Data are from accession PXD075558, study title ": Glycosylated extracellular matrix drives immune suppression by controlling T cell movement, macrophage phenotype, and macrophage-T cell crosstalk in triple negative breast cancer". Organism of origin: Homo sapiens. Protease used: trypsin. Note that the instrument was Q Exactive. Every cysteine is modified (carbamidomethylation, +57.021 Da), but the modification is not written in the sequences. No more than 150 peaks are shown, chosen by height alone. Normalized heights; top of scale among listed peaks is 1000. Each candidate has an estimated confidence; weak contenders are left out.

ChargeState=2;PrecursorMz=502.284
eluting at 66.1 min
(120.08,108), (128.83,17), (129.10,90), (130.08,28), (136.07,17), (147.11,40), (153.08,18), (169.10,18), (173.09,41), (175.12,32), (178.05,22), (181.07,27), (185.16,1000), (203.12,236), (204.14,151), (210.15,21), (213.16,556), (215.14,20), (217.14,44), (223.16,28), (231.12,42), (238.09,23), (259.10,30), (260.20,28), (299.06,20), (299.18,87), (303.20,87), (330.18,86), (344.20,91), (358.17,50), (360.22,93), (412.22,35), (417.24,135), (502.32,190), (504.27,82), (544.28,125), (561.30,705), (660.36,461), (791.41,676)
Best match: VIMVGSGGVGK
Probability: 0.99
Modifications: none | Intensity explained: 81% | Observed mass: 1002.553 Da
Peak identities: y1-H2O+ at 129.10 | y1-NH3+ at 130.08 | y1+ at 147.11 | a2+ at 185.16 | internal-MV-CO at 203.12 | y2+ at 204.14 | b2+ at 213.16 | internal-MV at 231.12 | internal-GSGG at 259.10 | y3+ at 303.20 | b3+ at 344.20 | y4+ at 360.22 | y5+ at 417.24 | y6+ at 504.27 | y7+ at 561.30 | y8+ at 660.36 | y9+ at 791.41